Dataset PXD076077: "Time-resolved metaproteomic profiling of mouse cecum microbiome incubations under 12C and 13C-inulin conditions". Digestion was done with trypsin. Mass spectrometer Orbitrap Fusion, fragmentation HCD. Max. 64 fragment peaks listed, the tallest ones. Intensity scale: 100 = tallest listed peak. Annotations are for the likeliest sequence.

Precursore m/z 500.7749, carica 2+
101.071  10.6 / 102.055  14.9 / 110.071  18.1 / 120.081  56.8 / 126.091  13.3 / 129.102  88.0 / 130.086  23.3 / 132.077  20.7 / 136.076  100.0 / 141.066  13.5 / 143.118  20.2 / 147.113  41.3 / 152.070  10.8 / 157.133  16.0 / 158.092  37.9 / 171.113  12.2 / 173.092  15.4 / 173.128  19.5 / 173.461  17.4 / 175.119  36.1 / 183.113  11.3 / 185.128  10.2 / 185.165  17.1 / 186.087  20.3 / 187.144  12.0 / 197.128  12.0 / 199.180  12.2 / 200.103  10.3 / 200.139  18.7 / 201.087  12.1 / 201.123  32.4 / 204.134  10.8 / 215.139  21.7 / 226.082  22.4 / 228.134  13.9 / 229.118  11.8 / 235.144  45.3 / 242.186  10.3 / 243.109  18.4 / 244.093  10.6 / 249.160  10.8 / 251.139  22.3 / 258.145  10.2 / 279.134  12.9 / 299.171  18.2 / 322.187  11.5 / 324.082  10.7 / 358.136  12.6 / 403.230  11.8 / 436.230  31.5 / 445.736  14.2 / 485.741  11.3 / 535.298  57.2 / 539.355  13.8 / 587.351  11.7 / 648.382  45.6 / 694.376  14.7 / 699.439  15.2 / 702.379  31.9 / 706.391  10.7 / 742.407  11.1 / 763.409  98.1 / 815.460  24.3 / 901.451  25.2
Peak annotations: {"y1": 147.113, "y4": 403.230, "y6": 587.351, "y7": 702.379, "y8": 815.460, "b2": 186.087, "b3": 299.171, "y1-H2O": 129.102, "y1-NH3": 130.086, "y2-H2O": 200.139, "y2-NH3": 201.123, "a2": 158.092}
Putative peptide: NALDAINAAK (firm)
Modifications: none
Chemical formula: C42H73N13O15
Calculated mass: 999.5349 Da
Backbone bonds with an ion: 5 of 9
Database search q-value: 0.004
Precursor neutral mass: 999.535 Da
Order not shown by the fragments: N1-A2, A5-I6, N7-A9